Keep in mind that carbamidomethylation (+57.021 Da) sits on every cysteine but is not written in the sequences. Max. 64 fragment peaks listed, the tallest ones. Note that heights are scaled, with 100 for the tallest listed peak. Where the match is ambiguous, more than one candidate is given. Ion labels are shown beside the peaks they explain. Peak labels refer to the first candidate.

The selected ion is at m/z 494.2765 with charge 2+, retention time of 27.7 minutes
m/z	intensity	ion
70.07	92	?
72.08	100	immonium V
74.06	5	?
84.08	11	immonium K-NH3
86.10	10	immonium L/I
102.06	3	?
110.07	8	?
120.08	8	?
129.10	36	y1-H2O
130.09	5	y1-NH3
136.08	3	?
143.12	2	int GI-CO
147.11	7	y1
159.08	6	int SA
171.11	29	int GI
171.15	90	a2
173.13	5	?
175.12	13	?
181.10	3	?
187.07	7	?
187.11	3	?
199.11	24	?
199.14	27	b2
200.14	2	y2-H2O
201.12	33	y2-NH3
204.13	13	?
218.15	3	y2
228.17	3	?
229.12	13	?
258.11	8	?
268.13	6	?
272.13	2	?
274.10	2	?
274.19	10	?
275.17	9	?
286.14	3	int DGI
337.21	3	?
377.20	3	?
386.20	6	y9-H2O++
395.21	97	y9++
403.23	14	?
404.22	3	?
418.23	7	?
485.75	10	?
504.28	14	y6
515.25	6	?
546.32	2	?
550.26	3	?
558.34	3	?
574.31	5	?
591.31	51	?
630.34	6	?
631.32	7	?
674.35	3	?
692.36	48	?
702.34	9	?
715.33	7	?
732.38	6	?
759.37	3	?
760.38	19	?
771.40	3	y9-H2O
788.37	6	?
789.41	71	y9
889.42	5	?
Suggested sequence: VVDGIGSAAAK (90%)
Modified residues: none | Elemental formula: C42H74N12O15 | Calculated mass: 986.5397 Da | Precursor mass error: -1.2 ppm | Intensity explained: 54% | Backbone bonds with an ion: 4 of 10 | Protein: Lipoprotein (RAM_16515, A0A9R0NWA5) | Species: Amycolatopsis mediterranei | Measured neutral mass: 986.538 Da | Order not fixed by the main ion series: D3-I5, G6-A9

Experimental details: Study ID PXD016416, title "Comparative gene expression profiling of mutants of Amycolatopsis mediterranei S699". The sample was sourced from Amycolatopsis mediterranei S699. Sample details: material: cells. The digestion used trypsin. Note that the instrument was Q Exactive.